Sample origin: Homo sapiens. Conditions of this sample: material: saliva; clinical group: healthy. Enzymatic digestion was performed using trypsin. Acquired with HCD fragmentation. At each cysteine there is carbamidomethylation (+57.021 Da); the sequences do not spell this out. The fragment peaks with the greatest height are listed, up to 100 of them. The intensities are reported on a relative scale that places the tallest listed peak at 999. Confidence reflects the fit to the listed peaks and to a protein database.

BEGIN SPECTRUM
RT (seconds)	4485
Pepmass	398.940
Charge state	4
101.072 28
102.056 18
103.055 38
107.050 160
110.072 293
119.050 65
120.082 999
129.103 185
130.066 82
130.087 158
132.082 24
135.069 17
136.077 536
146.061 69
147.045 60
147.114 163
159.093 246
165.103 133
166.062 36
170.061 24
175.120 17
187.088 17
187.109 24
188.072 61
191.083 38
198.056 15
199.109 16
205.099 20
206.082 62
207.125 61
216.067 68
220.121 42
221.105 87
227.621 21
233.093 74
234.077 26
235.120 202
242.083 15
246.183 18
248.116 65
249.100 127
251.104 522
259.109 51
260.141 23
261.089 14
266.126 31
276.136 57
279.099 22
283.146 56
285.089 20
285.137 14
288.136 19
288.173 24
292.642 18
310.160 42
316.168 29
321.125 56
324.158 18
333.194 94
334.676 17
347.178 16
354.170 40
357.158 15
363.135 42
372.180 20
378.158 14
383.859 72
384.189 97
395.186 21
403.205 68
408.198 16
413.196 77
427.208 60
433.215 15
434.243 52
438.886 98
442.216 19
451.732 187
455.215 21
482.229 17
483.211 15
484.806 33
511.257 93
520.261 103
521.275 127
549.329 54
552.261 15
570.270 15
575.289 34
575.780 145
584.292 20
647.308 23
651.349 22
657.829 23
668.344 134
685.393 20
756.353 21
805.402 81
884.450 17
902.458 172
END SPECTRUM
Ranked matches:
  DYFQHPHFSTWK: high
Elemental formula: C77H97N19O19; Calculated mass: 1591.7208 Da; Matched intensity: 68%; Bonds covered: 10 of 11; Taxon: Homo sapiens
Interpreted peaks: 147.114 [y(1)] | 333.194 [y(2)] | 434.243 [y(3)] | 521.275 [y(4)] | 668.344 [y(5)] | 334.676 [y(5)^2] | 805.402 [y(6)] | 403.205 [y(6)^2] | 902.458 [y(7)] | 451.732 [y(7)^2] | 520.261 [y(8)^2] | 347.178 [y(8)^3] | 584.292 [y(9)^2] | 657.829 [y(10)^2] | 438.886 [y(10)^3] | 279.099 [b(2)] | 129.103 [y(1)-H2O] | 130.087 [y(1)-NH3] | 316.168 [y(2)-NH3] | 884.450 [y(7)-H2O] | 511.257 [y(8)-H2O^2] | 575.289 [y(9)-H2O^2] | 575.780 [y(9)-NH3^2] | 261.089 [b(2)-H2O] | 251.104 [a(2)] | 207.125 [internal HP-CO] | 235.120 [internal HP] | 260.141 [internal TW-CO] | 266.126 [internal QH] | 276.136 [internal FQ] | 285.137 [internal HF] | 288.136 [internal TW] | 372.180 [internal HPH] | 413.196 [internal FQH] | 570.270 [internal PHFST] | 756.353 [internal PHFSTW] | 101.072 [imm. Q] | 110.072 [imm. H] | 120.082 [imm. F] | 136.077 [imm. Y] | 159.093 [imm. W]